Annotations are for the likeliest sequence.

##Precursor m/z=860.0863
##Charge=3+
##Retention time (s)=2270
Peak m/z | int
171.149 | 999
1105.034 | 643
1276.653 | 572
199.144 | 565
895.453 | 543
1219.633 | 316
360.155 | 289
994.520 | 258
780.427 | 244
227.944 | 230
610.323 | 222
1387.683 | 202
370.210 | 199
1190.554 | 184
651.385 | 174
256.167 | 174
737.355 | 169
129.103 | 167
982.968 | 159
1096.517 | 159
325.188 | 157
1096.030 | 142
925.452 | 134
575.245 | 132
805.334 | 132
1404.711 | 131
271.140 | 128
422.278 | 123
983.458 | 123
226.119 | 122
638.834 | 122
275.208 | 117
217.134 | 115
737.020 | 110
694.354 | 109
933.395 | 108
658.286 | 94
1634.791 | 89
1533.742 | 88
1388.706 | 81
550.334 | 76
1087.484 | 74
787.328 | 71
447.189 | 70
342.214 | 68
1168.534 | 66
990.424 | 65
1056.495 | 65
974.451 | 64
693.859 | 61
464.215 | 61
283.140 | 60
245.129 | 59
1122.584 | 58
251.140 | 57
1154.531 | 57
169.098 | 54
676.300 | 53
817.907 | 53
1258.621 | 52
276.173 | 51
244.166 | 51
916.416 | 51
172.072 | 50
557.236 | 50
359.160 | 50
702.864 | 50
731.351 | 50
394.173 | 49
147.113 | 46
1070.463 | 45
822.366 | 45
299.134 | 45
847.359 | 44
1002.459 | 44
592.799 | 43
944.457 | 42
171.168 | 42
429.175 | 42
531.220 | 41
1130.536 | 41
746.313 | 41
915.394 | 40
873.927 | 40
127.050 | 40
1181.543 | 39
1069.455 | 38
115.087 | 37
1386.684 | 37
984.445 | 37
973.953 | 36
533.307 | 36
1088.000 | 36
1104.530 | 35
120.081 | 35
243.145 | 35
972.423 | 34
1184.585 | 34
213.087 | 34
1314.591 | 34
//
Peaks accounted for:
* 171.15 = a2
* 1105.03 = y19(2+)
* 1276.65 = y11
* 199.14 = b2
* 895.45 = y7
* 1219.63 = y10
* 360.16 = int PFD
* 994.52 = y8
* 780.43 = y6
* 610.32 = y10(2+)
* 1387.68 = y12-NH3
* 370.21 = b4
* 1190.55 = y21(2+)
* 651.39 = y5
* 256.17 = b3
* 129.10 = y1-H2O
* 982.97 = y17(2+)
* 1096.52 = y19-NH3(2+)
* 325.19 = int PQV
* 1096.03 = y19-H2O(2+)
* 925.45 = y16(2+)
* 575.25 = int PFDSQ
* 1404.71 = y12
* 271.14 = int VGN
* 422.28 = y3
* 226.12 = int PQ
* 638.83 = y11(2+)
* 275.21 = y2
* 217.13 = int PF-CO
* 694.35 = y12-NH3(2+)
* 1634.79 = y14
* 1533.74 = y13
* 550.33 = y4
* 447.19 = int PFDS
* 342.21 = a4
* 1056.50 = y18(2+)
* 974.45 = y17-NH3(2+)
* 693.86 = y12-H2O(2+)
* 283.14 = int QGP
* 245.13 = int PF
* 1122.58 = y9
* 676.30 = int PFDSQT
* 817.91 = y14(2+)
* 276.17 = int FK
* 172.07 = int GN
* 702.86 = y12(2+)
* 147.11 = y1
* 944.46 = b9
* 1181.54 = y21-H2O(2+)
* 1386.68 = y12-H2O
* 973.95 = y17-H2O(2+)
* 533.31 = y4-NH3
* 120.08 = imm. F
Hits:
- VVGNPFDSQTEQGPQVDETQFKK, 99%
Modified residues: none | Chemical formula: C112H172N30O40 | Theoretical neutral mass: 2577.2347 Da | Precursor mass error: +0.9 ppm | Bond coverage: 20 of 22 | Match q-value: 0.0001 | From protein: aldehyde dehydrogenase (NAD(+)) (Aldh2, G5AKU7) | Protein positions: 351-373 | Species: Heterocephalus glaber | Neutral mass: 2577.237 Da

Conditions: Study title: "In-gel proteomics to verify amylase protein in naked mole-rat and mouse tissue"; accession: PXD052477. Species listed for the study: Mus musculus and Heterocephalus glaber. Sample details: extract: in-gel tryptic digest. The proteins had been digested by trypsin. Acquired on Orbitrap Exploris 480 with HCD.